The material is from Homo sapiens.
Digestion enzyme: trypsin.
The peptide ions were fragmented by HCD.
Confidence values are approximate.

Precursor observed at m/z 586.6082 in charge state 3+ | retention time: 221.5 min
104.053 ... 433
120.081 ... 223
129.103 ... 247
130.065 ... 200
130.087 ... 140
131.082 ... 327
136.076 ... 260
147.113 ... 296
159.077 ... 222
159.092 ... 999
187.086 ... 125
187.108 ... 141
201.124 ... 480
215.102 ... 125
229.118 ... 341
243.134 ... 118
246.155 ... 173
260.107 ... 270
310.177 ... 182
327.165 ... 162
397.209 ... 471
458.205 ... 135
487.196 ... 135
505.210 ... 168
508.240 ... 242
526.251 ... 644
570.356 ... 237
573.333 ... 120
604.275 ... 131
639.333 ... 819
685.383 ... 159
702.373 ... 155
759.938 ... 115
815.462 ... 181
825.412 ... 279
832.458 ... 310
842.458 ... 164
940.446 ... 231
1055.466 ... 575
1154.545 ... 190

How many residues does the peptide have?
Residues: 15.

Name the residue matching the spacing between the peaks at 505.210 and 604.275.
Observed 99.065, residue mass 99.068, matched to valine (V).

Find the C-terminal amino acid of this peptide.
Lysine, i.e. K.

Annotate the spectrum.
- y1 +K, 147.11
- y2 +Y, 310.18
- y3 +S, 397.21
- y4 +E, 526.25
- y5 +I, 639.33
- y6 +W, 825.41
- y7 +D, 940.45
- y8 +D, 1055.47
- y9 +V, 1154.55
- b2 +SA, 159.08
- b5 +MQS, 505.21
- b6 +V, 604.28
- y1-H2O, 129.10
- y1-NH3, 130.09
- y4-H2O, 508.24
- b5-H2O, 487.20
- a2, 131.08
- int. SV, 187.11
- int. VD, 215.10
- int. IE, 243.13
- int. MQ, 260.11
- immonium M, 104.05
- immonium Y, 136.08
- immonium W, 159.09

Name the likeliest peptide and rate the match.
SAMQSVVDDWIESYK
P(correct): 0.99

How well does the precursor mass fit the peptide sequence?
The m/z calculates to 586.6065, so the error is +2.8 ppm.

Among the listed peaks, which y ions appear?
y1, y2, y3, y4, y5, y6, y7, y8 and y9.

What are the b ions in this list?
b2, b5 and b6.

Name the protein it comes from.
Cohesin subunit SA-1 (STAG1, Q8WVM7), residues 96 to 110; number of other genes with the same peptide: 1.